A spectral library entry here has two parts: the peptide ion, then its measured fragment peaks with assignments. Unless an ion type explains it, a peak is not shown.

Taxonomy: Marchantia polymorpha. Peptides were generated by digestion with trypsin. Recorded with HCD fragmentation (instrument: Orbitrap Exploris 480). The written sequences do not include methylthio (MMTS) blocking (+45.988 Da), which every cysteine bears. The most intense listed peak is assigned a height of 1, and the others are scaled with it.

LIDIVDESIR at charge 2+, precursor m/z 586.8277
* 158.0922,0.01 y1-NH3
* 173.1285,0.03 internal-SI-CO
* 175.1187,0.10 y1
* 183.1125,0.02 internal-SI-H2O
* 185.1647,0.05 internal-IV-CO
* 199.1802,0.93 a2
* 201.1230,0.11 internal-SI
* 213.1594,0.04 internal-IV
* 217.0820,0.01 internal-ES
* 227.1749,0.22 b2
* 229.1179,0.07 internal-ID
* 271.1762,0.02 y2-NH3
* 288.2028,0.02 y2
* 328.1857,0.02 internal-DIV
* 342.2018,0.25 b3
* 358.2072,0.02 y3-NH3
* 375.2343,0.06 y3
* 504.2769,0.19 y4
* 602.2773,0.02 y5-NH3
* 619.3031,0.18 y5
* 718.3715,0.37 y6
* 831.4548,0.22 y7
* 928.4664,0.03 y8-H2O
* 929.4596,0.04 y8-NH3
* 946.4819,1.00 y8
* 1059.5662,0.09 y9
Conf.: 99%

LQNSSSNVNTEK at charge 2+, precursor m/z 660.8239
* 129.1022,0.10 y1-H2O
* 147.1125,0.10 y1
* 214.1553,0.09 a2
* 225.1232,0.33 b2-NH3
* 242.1494,0.56 b2
* 258.1454,0.06 y2-H2O
* 276.1545,0.10 y2
* 356.1928,0.09 b3
* 377.2052,0.11 y3
* 474.2177,0.05 y4-NH3
* 491.2449,0.37 y4
* 590.3139,0.08 y5
* 595.2743,0.12 y11-H2O++
* 704.3581,0.12 y6
* 791.3908,0.18 y7
* 878.4195,0.24 y8
* 965.4495,0.34 y9
* 1061.4890,0.12 y10-H2O
* 1062.4757,0.21 y10-NH3
* 1079.4950,1.00 y10
* 1190.5306,0.16 y11-NH3
Conf.: 99%

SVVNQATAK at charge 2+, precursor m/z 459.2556
* 129.1020,0.08 y1-H2O
* 130.0861,0.04 y1-NH3
* 147.1126,0.07 y1
* 159.1126,1.00 a2
* 169.0967,0.01 b2-H2O
* 171.1490,0.02 internal-VV-CO
* 187.1075,0.30 b2
* 199.1441,0.01 internal-VV
* 200.1029,0.01 internal-QA
* 200.1389,0.01 y2-H2O
* 214.1184,0.02 internal-VN
* 218.1495,0.04 y2
* 243.1084,0.07 internal-NQ
* 286.1765,0.02 b3
* 301.1499,0.01 internal-QAT
* 314.1445,0.03 internal-NQA
* 319.1969,0.10 y3
* 342.1770,0.05 internal-VNQ
* 366.2055,0.01 y7++
* 372.2238,0.02 y4-H2O
* 390.2345,0.07 y4
* 413.2146,0.02 internal-VNQA
* 415.1930,0.02 internal-NQAT
* 500.2816,0.03 y5-H2O
* 501.2661,0.04 y5-NH3
* 518.2925,0.06 y5
* 614.3252,0.01 y6-H2O
* 615.3083,0.04 y6-NH3
* 632.3350,0.27 y6
* 713.3922,0.03 y7-H2O
* 714.3784,0.03 y7-NH3
* 731.4031,0.37 y7
Conf.: 99%

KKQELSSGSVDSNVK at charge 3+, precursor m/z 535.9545
* 129.1020,1.00 b2++
* 130.0861,0.39 y1-NH3
* 147.1127,0.57 y1
* 305.6819,0.08 b5-NH3++
* 314.1936,0.09 b5++
* 317.1092,0.15 internal-DSN
* 416.1771,0.13 internal-VDSN
* 447.2551,0.33 y4
* 514.2959,0.09 b4
* 562.2814,0.85 y5
* 627.3766,0.13 b5
* 661.3481,0.27 y6
* 672.3278,0.10 b13-NH3++
* 748.3790,0.28 y7
* 805.4056,0.48 y8
* 892.4316,0.31 y9
* 945.4921,0.12 b9
* 979.4606,0.23 y10
Conf.: 90%